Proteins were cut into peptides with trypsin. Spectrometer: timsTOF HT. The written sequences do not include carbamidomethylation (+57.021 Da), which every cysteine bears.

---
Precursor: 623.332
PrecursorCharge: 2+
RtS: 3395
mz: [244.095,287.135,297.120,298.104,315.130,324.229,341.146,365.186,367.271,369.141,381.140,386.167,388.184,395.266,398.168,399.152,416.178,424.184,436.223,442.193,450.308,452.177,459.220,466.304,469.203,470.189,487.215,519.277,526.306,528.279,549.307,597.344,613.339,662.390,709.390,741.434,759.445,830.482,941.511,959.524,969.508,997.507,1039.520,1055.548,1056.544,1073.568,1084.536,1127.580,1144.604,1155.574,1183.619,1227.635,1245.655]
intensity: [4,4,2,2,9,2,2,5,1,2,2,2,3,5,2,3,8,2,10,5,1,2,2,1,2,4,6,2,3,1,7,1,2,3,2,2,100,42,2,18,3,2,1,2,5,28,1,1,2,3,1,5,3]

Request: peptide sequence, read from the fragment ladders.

A precursor at m/z 623.332 with charge 2+ means a neutral mass of 1244.649 Da.

y ions in order from the C-terminus, measured from water plus a proton (19.018):
y? 365.186: +346.168 = an unresolved gap
y? 436.223: +71.037 = A
y? 549.307: +113.084 = L/I
y? 662.390: +113.083 = L/I
y? 759.445: +97.055 = P
y? 830.482: +71.037 = A
y? 959.524: +129.042 = E
y? 1073.568: +114.044 = N
y? 1144.604: +71.036 = A
The whole peptide (MH+) lies 101.05 above the last y ion, matching T

The b ladder begins at 1.007 (a proton) and is read from the N-terminus:
b? 287.135: +286.128 = an unresolved gap
b? 416.178: +129.043 = E
b? 487.215: +71.037 = A

The steps fix TANEAPLLA[346.168 Da], where a mass stands for residues that they leave open. Each L may be isoleucine.

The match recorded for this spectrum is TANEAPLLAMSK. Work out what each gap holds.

- MSK: calculated 346.167, observed 346.168
The peptide's calculated mass is 1244.643 Da.

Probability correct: 99%
Peak assignments: {"244.095": "internal NE", "287.135": "b3", "297.120": "internal ANE-H2O", "315.130": "internal ANE", "324.229": "internal PLL", "365.186": "y3", "386.167": "internal ANEA", "388.184": "a4", "395.266": "internal APLL", "398.168": "b4-H2O", "399.152": "b4-NH3", "416.178": "b4", "436.223": "y4", "459.220": "a5", "469.203": "b5-H2O", "470.189": "b5-NH3", "487.215": "b5", "526.306": "internal PLLAM", "528.279": "y10-H2O^2", "549.307": "y5", "613.339": "internal PLLAMS", "662.390": "y6", "741.434": "y7-H2O", "759.445": "y7", "830.482": "y8", "941.511": "y9-H2O", "959.524": "y9", "1055.548": "y10-H2O", "1056.544": "y10-NH3", "1073.568": "y10", "1127.580": "y11-NH3", "1144.604": "y11", "1245.655": "precursor"}